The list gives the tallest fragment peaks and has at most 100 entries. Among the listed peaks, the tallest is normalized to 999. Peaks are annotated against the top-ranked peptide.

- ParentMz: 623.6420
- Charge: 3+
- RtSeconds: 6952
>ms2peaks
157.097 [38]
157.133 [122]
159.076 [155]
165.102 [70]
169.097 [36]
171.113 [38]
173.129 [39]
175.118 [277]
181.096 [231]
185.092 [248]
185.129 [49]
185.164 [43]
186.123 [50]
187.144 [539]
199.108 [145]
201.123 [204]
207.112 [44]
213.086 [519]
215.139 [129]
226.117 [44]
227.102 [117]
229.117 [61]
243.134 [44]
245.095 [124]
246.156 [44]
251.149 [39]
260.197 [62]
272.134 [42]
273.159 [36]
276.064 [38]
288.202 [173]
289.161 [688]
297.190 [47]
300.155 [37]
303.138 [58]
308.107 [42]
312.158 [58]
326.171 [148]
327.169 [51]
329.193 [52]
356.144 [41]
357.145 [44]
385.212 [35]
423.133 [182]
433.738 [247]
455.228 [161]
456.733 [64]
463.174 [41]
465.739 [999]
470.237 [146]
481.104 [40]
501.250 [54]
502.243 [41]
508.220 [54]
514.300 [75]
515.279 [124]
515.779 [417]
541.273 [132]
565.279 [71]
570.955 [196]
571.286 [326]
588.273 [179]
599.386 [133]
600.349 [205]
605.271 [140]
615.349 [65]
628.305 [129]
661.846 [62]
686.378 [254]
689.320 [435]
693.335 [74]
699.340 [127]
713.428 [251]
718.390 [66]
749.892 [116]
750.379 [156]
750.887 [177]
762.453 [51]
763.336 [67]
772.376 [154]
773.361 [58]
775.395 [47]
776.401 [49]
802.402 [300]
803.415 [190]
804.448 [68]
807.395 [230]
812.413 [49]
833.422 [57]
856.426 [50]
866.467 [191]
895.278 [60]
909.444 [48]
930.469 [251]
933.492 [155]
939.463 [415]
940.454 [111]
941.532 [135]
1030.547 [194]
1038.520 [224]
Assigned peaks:
175.118,y1 +R
289.161,y2 +N
501.250,y4 +PD
588.273,y5 +S
689.320,y6 +T
802.402,y7 +L
939.463,y8 +H
470.237,y8++
1038.520,y9 +V
693.335,y12++ +TM(ox)V
749.892,y13++ +L
807.395,y14++ +D
570.955,y15+++ +P
159.076,b2 +AS
930.469,b9
272.134,y2-NH3
775.395,y14-CH4SO++
326.171,int(PDL)
571.286,y15+++ 13C
Proposed sequence: ASPDLTM(ox)VVHLTSPDNR
Confidence: 0.99
Other contenders: -
PTMs: oxidation on M7
Error: -3.0 ppm
Bonds covered: 12 of 16
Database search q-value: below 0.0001
Protein match: Efflux pump membrane transporter (mexF, Q9I0Y8)
Location: 134-150
Species: Pseudomonas aeruginosa
Order not fixed by the main ion series: A1-S2, T6-V8, P14-D15
Likely interfering peptide: LGFPM(ox)ATPELR (2+, m/z 624.33): b2 171.113, y2 288.202, y4 514.300, y5 615.349, y6 686.378, y7 833.422

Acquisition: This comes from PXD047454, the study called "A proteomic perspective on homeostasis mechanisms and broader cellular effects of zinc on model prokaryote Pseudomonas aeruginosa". Sample from Pseudomonas aeruginosa PAO1. Conditions of this sample: material: cells; medium: M9 minimal medium; time: 16 h (mid-log phase). Protease used: trypsin. Run on Q Exactive.